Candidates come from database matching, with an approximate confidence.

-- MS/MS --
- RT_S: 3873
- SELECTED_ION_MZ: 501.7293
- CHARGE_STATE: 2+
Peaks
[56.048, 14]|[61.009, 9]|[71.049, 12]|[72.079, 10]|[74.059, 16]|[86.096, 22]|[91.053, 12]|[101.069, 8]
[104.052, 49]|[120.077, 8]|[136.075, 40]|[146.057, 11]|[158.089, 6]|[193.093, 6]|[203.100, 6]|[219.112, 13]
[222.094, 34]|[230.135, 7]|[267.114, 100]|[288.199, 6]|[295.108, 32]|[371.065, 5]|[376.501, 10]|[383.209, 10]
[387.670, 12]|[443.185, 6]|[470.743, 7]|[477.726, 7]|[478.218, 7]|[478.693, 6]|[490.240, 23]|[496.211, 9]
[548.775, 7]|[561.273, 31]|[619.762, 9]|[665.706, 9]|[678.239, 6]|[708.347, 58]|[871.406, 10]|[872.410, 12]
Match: MYFAWER (0.95)
Chemical formula: C48H63N11O11S
Theoretical neutral mass: 1001.4429 Da
Precursor mass error: +1.1 ppm
Matched intensity: 53%
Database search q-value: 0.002
Organism: Haloferax mediterranei
Order not fixed by the main ion series: W5-R7
Fragment matches:
y3	490.240
y4	561.273
y5	708.347
y6	871.406
b2	295.108
a2	267.114
int. FA	219.112
imm(M)	104.052
imm(Y)	136.075

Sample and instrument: The sample is from Haloferax mediterranei ATCC 33500. The sample: strain: R-4 (ATCC 33500); material: membrane fraction (detergent micelles); genotype: wild type; treatment: anaerobic with 50 mM nitrate (denitrifying); time: 6 days anaerobic incubation; medium: 20% salt water with 0.5% yeast extract; extract: Triton X-100 solubilised membrane proteins; method: reversed-phase peptide LC, positive ESI QTOF, Auto MS/MS. Digested with trypsin. Fragmentation type: CID.